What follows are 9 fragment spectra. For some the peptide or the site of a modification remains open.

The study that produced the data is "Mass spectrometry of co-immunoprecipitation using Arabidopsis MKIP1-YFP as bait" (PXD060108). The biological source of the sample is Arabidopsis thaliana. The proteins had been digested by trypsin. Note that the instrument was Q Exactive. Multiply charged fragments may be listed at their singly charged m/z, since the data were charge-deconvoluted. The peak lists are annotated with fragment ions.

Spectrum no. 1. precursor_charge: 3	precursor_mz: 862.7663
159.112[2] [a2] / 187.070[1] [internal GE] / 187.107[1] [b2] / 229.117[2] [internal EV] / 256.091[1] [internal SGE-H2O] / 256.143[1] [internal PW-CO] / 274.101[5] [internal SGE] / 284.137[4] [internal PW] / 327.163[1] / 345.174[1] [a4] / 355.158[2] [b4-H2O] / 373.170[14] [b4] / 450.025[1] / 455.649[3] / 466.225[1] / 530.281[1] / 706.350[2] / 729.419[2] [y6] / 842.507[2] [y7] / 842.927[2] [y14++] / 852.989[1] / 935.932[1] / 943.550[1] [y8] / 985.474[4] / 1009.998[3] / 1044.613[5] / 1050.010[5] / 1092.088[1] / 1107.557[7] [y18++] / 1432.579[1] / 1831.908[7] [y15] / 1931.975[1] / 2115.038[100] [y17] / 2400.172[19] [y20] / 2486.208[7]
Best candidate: VSGEVPWFGIEQEYTLLQQNVK with a sodium ion in place of a proton (+21.982 Da); the site is not settled, 40%

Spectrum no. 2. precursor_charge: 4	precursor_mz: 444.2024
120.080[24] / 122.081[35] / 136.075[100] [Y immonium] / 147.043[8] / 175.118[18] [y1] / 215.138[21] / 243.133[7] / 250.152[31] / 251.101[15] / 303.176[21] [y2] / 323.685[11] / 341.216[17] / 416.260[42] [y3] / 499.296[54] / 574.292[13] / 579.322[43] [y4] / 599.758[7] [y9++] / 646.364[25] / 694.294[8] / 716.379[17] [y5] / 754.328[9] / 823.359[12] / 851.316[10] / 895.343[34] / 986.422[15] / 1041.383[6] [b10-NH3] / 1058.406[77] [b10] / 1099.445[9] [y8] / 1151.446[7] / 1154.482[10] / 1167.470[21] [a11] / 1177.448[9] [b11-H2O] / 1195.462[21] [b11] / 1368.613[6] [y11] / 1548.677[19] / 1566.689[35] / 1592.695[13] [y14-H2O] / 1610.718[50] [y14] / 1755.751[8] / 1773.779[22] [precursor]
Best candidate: YGGQGIVTEDHYLQR and a calcium ion in place of two protons (+37.947 Da), position not fixed by the fragments, 90%

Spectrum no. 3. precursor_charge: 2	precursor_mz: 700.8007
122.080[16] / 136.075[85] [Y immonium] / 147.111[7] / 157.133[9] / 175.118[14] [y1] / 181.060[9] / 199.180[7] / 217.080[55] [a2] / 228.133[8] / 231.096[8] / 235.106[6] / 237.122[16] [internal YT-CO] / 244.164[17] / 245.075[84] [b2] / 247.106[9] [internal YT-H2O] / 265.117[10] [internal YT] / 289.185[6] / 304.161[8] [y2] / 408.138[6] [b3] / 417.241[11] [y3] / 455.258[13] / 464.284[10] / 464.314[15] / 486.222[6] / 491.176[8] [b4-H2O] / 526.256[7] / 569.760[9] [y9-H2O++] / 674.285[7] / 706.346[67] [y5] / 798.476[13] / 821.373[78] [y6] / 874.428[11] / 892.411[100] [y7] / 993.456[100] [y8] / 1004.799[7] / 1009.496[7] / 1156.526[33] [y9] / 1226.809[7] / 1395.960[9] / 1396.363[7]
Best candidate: DEYTADSW[Oxidation]IER, 75%

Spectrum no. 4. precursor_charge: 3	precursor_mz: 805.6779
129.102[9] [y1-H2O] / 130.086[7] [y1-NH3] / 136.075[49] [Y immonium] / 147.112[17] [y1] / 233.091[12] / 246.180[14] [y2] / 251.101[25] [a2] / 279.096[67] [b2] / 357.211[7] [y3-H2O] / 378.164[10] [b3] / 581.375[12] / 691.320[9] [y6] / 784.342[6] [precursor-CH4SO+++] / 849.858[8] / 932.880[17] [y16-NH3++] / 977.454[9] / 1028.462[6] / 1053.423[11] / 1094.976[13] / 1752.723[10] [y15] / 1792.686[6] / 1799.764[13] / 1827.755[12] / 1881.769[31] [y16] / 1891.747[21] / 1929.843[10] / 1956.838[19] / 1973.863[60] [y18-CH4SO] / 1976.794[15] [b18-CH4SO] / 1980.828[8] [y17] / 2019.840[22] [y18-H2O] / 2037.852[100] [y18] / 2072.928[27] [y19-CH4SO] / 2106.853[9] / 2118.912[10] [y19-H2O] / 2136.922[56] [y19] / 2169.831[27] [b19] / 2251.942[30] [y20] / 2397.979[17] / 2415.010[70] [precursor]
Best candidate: YDVGVEEAGEYTM[Oxidation]ILNSDEVK and a calcium ion in place of two protons (+37.947 Da), position not fixed by the fragments, 40%

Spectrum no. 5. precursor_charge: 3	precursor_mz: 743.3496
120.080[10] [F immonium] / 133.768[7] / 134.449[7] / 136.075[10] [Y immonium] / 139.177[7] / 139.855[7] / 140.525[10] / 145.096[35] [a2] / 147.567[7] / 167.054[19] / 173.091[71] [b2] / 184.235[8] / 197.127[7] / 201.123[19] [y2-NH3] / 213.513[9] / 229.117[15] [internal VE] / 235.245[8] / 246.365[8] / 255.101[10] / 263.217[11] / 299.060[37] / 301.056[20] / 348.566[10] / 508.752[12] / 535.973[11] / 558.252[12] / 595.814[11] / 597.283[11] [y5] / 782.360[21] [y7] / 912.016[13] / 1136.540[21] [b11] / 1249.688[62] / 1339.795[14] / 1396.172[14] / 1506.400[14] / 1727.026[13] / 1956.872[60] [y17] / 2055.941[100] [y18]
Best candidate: TAVTELAEAVEYFGQYDTAK + a sodium ion in place of a proton (+21.982 Da) (site open), 40%

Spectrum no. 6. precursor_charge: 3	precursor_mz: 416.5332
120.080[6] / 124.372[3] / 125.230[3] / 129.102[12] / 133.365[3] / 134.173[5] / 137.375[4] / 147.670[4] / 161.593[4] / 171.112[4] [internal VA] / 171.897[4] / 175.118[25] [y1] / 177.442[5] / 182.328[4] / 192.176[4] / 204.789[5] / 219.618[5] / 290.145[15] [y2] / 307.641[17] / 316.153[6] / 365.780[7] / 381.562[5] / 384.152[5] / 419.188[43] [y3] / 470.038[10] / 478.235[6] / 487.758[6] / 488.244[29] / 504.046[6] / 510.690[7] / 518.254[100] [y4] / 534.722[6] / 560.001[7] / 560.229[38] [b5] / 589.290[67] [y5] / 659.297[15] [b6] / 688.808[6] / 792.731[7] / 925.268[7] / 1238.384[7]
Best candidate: SKDDNVAVEDR, 99%
Theoretical neutral mass: 1246.5790 Da | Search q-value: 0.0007

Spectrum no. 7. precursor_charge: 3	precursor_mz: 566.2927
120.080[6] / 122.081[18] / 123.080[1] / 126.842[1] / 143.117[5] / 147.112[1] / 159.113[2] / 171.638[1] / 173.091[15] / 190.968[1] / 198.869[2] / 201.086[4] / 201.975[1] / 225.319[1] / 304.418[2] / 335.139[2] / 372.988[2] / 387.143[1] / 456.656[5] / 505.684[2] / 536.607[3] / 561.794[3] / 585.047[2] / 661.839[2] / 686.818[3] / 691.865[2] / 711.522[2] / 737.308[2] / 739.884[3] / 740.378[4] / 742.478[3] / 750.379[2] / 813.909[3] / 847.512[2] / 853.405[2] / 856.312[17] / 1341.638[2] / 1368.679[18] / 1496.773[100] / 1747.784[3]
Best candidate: no reliable match

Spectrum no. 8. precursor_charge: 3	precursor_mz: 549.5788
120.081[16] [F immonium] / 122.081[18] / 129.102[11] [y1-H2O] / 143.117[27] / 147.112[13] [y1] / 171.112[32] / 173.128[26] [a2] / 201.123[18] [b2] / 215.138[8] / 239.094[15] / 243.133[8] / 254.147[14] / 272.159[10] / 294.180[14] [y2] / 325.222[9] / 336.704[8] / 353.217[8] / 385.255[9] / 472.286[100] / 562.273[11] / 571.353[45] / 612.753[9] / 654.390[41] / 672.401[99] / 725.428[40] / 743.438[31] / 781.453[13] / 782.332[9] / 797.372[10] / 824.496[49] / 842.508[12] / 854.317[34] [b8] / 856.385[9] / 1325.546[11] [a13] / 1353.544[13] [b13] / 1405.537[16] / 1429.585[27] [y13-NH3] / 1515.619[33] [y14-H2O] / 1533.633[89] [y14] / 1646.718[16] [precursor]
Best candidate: ISQEVSGDALGEEFK, carrying a calcium ion in place of two protons (+37.947 Da) at an undetermined site, 20%; or LSQEVSGDALGEEFK + a calcium ion in place of two protons (+37.947 Da) (site open), 20%
The I/L forms fit the peaks equally well.

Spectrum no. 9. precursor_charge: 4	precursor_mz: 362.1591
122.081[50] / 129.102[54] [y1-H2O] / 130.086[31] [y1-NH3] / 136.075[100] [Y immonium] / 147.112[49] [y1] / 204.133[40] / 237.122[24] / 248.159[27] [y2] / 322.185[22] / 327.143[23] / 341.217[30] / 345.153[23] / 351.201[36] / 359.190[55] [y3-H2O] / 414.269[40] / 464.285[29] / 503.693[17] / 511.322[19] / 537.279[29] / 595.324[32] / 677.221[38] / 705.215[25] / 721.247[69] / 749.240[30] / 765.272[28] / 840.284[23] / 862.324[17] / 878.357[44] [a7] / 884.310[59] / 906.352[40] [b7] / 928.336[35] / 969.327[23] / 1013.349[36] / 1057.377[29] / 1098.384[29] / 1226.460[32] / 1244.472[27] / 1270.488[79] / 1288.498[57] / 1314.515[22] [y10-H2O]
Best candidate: LTYYTPEYETK with a calcium ion in place of two protons (+37.947 Da) (unlocalised), 40%